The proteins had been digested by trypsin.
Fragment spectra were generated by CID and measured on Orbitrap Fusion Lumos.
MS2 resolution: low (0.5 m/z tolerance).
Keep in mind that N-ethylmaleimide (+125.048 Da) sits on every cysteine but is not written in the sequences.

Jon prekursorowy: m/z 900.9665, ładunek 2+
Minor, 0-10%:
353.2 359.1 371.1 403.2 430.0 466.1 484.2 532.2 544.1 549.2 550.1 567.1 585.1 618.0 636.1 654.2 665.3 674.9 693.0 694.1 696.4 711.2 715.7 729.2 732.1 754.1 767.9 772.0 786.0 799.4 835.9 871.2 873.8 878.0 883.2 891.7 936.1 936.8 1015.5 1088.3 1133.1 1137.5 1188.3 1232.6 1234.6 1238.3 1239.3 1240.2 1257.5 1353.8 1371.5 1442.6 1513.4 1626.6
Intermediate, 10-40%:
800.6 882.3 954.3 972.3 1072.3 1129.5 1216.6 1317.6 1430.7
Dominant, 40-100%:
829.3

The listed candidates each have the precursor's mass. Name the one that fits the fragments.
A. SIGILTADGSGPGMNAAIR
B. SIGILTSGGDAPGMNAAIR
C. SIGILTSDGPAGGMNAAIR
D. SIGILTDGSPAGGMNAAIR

B, SIGILTSGGDAPGMNAAIR.

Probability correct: 99%
Explained peaks: b4-H2O at 353.2, y3 at 359.1, b4 at 371.1, y4 at 430.0, b5-H2O at 466.1, b5 at 484.2, y5 at 544.1, b6-H2O at 567.1, b6 at 585.1, b7-H2O at 654.2, b8-H2O at 711.2, y15++ at 715.7, b8 at 729.2, y7 at 732.1, y17++ at 800.6, y8 at 829.3, y9-H2O at 882.3, b11-H2O at 954.3, b11 at 972.3, y11 at 1072.3, y12 at 1129.5, b14 at 1257.5, y14 at 1317.6, b15 at 1371.5, y15 at 1430.7, b16 at 1442.6, b17 at 1513.4, b18 at 1626.6